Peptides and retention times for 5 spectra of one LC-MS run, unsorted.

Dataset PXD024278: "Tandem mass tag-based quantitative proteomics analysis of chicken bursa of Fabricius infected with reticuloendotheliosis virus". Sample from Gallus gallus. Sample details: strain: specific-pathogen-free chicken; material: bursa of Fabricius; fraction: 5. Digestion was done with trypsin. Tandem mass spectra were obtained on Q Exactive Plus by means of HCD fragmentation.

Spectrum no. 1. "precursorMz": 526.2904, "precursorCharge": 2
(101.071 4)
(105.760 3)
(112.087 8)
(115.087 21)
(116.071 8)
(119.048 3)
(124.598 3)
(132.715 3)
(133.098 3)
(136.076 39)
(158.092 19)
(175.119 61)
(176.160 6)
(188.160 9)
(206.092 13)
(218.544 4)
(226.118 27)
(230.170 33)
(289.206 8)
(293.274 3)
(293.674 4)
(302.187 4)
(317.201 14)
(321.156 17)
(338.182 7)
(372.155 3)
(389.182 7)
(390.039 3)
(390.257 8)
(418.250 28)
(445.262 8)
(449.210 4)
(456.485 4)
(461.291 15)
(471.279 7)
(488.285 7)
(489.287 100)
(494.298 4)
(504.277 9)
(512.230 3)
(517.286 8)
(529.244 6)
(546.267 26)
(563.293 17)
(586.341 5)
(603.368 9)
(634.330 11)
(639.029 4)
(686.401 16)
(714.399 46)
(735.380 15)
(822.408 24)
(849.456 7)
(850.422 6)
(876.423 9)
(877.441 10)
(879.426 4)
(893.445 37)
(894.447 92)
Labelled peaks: 175.119: y1, 338.182: y2, 563.293: y4, 634.330: y5, 735.380: y6, 317.201: b1, 418.250: b2, 489.287: b3, 586.341: b4, 714.399: b5, 158.092: y1-NH3, 321.156: y2-NH3, 449.210: y3-NH3, 546.267: y4-NH3, 471.279: b3-H2O, 289.206: a1, 390.257: a2, 461.291: a3, 686.401: a5, 517.286: precursor-H2O(2+), 226.118: int. PQ, 389.182: int. PQY, 101.071: immonium Q, 112.087: immonium R-NH3, 136.076: immonium Y, 230.170: whole tag
Possible identities:
1) (+229.16)-STAPQYR: 99%
Elution time: 8.7 minutes

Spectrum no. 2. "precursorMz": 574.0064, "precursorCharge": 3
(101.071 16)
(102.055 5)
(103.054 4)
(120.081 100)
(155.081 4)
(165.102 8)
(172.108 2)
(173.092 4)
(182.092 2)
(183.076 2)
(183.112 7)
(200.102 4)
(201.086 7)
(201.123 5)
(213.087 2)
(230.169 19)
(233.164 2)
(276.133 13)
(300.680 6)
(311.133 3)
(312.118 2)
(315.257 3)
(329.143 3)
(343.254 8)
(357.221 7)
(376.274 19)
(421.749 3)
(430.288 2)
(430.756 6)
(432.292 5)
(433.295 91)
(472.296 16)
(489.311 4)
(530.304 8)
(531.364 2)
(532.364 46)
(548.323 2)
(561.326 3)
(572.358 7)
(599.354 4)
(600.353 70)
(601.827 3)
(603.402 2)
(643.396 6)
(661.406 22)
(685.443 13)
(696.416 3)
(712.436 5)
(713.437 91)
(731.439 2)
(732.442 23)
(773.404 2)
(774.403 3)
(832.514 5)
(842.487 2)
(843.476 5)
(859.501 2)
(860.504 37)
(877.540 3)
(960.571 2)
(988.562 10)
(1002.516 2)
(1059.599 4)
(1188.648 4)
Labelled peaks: 376.274: y1, 433.295: y2, 532.364: y3, 661.406: y4, 732.442: y5, 430.756: y6(2+), 343.254: b1, 472.296: b2, 600.353: b3, 713.437: b4, 860.504: b5, 988.562: b6, 1059.599: b7, 1188.648: b8, 643.396: y4-H2O, 421.749: y6-H2O(2+), 696.416: b4-NH3, 842.487: b5-H2O, 843.476: b5-NH3, 315.257: a1, 572.358: a3, 685.443: a4, 832.514: a5, 960.571: a6, 172.108: int. QA-CO, 173.092: int. AE-CO, 183.076: int. AE-H2O, 200.102: int. QA, 201.086: int. AE, 276.133: int. FQ, 311.133: int. QAE-H2O, 329.143: int. QAE, 101.071: immonium Q, 102.055: immonium E, 120.081: immonium F, 230.169: whole tag
Possible identities:
1) (+229.16)-LEQLFQAEVGK(+229.16): 99%
Elution time: 31.2 minutes

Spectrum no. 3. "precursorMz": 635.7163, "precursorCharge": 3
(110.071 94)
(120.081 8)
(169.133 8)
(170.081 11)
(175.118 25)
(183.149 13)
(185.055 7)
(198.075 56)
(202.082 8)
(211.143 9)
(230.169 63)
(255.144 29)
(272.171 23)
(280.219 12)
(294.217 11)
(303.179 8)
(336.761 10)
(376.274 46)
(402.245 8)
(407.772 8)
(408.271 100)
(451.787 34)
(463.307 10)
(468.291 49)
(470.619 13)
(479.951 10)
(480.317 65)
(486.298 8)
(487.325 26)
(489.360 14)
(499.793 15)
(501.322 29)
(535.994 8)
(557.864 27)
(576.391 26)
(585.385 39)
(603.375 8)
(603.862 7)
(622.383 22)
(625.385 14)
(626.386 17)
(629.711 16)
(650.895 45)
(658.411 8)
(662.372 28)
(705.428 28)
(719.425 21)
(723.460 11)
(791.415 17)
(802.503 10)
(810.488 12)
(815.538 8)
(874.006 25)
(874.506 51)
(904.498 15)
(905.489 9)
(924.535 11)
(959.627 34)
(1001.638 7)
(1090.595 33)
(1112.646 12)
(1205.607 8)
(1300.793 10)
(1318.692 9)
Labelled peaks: 175.118: y1, 272.171: y2, 468.291: y4, 303.179: y5(2+), 662.372: y6, 791.415: y7, 904.498: y8, 1090.595: y10, 294.217: b1(2+), 815.538: b3, 408.271: b3(2+), 451.787: b4(2+), 1001.638: b5, 501.322: b5(2+), 557.864: b6(2+), 622.383: b7(2+), 1300.793: b8, 650.895: b8(2+), 719.425: b9(2+), 255.144: y2-NH3, 629.711: precursor-H2O(3+), 110.071: immonium H, 230.169: whole tag
Possible identities:
1) (+229.16)-K(+229.16)IDSVLEGHPVPR: 99%
Elution time: 18.7 minutes

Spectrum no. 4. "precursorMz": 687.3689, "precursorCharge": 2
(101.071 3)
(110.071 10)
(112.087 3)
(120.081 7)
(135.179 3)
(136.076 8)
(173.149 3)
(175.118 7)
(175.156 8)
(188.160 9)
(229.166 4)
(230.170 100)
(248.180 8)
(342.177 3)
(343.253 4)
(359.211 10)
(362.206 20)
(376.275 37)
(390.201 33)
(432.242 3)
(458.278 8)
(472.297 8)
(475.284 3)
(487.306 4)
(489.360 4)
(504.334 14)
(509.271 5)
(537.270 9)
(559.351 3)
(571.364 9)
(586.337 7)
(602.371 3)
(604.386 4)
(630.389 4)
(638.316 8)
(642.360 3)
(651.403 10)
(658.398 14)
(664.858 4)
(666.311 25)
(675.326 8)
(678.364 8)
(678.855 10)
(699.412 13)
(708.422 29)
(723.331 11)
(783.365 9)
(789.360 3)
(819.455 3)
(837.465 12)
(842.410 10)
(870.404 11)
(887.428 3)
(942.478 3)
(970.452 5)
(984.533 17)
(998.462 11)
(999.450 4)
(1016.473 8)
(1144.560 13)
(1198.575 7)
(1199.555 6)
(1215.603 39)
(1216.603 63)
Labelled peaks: 376.275: y1, 504.334: y2, 651.403: y3, 708.422: y4, 837.465: y5, 984.533: y6, 390.201: b1, 537.270: b2, 666.311: b3, 723.331: b4, 870.404: b5, 998.462: b6, 487.306: y2-NH3, 819.455: y5-H2O, 362.206: a1, 509.271: a2, 638.316: a3, 842.410: a5, 678.364: precursor-H2O(2+), 678.855: precursor-NH3(2+), 101.071: immonium Q, 120.081: immonium F, 230.170: whole tag
Possible identities:
1) (+229.16)-C(+57.02)FEGFQK(+229.16): 99%
Elution time: 21.4 minutes

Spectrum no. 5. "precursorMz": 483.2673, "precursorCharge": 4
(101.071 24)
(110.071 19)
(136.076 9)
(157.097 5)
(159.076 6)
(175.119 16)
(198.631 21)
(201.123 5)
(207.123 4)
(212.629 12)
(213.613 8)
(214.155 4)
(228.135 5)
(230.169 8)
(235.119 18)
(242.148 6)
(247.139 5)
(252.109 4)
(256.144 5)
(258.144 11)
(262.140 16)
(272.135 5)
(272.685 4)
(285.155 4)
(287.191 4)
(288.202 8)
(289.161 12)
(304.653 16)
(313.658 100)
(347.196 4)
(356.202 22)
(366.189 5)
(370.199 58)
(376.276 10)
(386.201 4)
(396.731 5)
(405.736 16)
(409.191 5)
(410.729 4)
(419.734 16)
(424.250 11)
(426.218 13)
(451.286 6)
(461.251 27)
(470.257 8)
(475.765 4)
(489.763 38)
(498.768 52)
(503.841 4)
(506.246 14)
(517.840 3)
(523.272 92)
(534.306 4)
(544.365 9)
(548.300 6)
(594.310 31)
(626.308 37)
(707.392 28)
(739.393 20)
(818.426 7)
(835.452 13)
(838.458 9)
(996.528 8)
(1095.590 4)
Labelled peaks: 175.119: y1, 289.161: y2, 426.218: y3, 213.613: y3(2+), 523.272: y4, 262.140: y4(2+), 594.310: y5, 707.392: y6, 835.452: y7, 287.191: b1, 424.250: b2, 212.629: b2(2+), 256.144: b3(2+), 626.308: b4, 313.658: b4(2+), 739.393: b5, 370.199: b5(2+), 838.458: b6, 419.734: b6(2+), 470.257: b7(2+), 996.528: b8, 498.768: b8(2+), 1095.590: b9, 548.300: b9(2+), 272.135: y2-NH3, 409.191: y3-NH3, 506.246: y4-NH3, 818.426: y7-NH3, 247.139: b3-H2O(2+), 304.653: b4-H2O(2+), 410.729: b6-H2O(2+), 461.251: b7-H2O(2+), 489.763: b8-H2O(2+), 157.097: int. GV, 159.076: int. TG, 201.123: int. VT, 207.123: int. PH-CO, 214.155: int. QL-CO, 228.135: int. VQ, 235.119: int. PH, 242.148: int. QL, 252.109: int. HN, 258.144: int. VTG, 285.155: int. GVQ, 386.201: int. TGVQ, 101.071: immonium Q, 110.071: immonium H, 230.169: whole tag
Possible identities:
1) (+229.16)-GHSDLVTGVQLAPHNR: 99%
Elution time: 15.1 minutes